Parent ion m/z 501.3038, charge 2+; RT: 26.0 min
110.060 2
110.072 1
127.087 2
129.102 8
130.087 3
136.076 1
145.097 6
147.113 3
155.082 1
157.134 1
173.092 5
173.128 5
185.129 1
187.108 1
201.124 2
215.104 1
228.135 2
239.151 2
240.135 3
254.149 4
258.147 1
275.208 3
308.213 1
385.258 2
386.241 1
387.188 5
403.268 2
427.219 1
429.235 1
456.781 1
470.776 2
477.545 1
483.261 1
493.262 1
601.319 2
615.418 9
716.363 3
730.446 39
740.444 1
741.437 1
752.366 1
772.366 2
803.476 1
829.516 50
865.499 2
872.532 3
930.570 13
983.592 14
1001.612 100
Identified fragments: 147.113 is y1, 275.208 is y2, 403.268 is y3, 615.418 is y5, 308.213 is y5^2+, 730.446 is y6, 829.516 is y7, 930.570 is y8, 173.092 is b2, 387.188 is b4, 129.102 is y1-H2O, 130.087 is y1-NH3, 385.258 is y3-H2O, 386.241 is y3-NH3, 456.781 is y8-H2O^2+, 155.082 is b2-H2O, 254.149 is b3-H2O, 145.097 is a2, 173.128 is TV-CO internal, 187.108 is VD-CO internal, 201.124 is TV internal, 215.104 is VD internal, 228.135 is VQ internal, 429.235 is TVDI internal
Possible identities:
  ATVDIVQKK: near certain
Mods: none
Chemical formula: C44H80N12O14
Calculated mass: 1000.5917 Da
Intensity explained: 53%
Backbone bonds with an ion: 7 of 8
Taxon: Homo sapiens
Stretches of unproven order: I5-V6

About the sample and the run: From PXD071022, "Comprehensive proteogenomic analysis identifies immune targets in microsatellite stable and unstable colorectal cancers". Species sampled: Homo sapiens. Sample conditions: material: primary tumor tissue (colon); clinical group: gastrointestinal stromal tumor; extract: HLA class I peptides (W6/32 immunoprecipitation). Note that the peptides were measured with no protease digestion. The peptides were measured on Orbitrap Ascend.